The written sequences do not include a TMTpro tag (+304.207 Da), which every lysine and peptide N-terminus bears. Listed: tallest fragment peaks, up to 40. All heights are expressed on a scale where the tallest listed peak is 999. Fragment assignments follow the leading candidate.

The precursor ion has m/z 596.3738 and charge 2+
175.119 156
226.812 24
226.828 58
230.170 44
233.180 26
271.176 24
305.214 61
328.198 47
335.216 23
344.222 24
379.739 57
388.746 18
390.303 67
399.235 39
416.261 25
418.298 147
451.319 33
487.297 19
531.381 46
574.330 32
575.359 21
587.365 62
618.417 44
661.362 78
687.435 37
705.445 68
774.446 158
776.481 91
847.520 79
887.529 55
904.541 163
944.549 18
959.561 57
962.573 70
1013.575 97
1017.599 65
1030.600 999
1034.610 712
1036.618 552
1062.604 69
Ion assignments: y1 +R at 175.119, y4 +AGI at 416.261, y5 +A at 487.297, y6 +S at 574.330, y7 +S at 661.362, y8 +L at 774.446, b1 +L at 418.298, b2 +L at 531.381, b3 +S at 618.417, b4 +S at 705.445, b5 +A at 776.481, b6 +A at 847.520, b7 +G at 904.541, y2-NH3 at 271.176, y3-NH3 at 328.198, y4-NH3 at 399.235, b4-H2O at 687.435, a1 at 390.303, prec-H2O^2 at 587.365, cleaved tag at 305.214
Best match: LLSSAAGIR
Reliability: near certain, 99%
Monoisotopic mass: 1190.7308 Da; Precursor mass error: +1.9 ppm; Matched intensity: 32%; From protein: Geranyltranstransferase (yqiD, Q6MR95); Position in protein: 150-158; Residues whose order the peaks leave open: none

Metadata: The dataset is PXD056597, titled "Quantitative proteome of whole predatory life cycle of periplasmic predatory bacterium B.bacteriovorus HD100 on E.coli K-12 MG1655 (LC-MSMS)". The sample was obtained from Bdellovibrio bacteriovorus HD100. Sample conditions: strain: HD100 and K-12 MG1655; material: cell pellet; genotype: wild type; medium: Ca/HEPES buffer. Proteins were digested with trypsin. For these measurements the instrument was Orbitrap Fusion Lumos.